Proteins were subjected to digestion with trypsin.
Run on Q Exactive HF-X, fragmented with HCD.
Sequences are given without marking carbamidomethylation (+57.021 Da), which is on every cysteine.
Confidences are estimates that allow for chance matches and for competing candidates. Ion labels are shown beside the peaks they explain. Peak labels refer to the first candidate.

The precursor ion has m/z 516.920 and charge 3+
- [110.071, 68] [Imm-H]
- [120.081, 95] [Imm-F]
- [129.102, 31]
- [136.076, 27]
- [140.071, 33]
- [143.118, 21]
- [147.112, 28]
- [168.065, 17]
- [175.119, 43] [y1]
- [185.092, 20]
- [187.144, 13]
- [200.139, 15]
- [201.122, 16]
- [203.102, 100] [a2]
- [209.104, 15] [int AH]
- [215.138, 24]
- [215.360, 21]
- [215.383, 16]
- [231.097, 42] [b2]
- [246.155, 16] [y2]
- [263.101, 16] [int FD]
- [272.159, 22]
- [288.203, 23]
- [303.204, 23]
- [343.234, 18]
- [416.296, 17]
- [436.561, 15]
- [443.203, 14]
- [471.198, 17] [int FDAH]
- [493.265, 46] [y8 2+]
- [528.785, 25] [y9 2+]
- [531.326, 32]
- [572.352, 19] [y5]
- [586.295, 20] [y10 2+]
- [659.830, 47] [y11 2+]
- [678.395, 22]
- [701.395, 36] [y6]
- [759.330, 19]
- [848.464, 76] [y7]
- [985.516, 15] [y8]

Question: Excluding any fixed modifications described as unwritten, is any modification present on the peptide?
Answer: Nope.

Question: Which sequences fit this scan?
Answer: TEFDAHFENLVAR
How sure: confident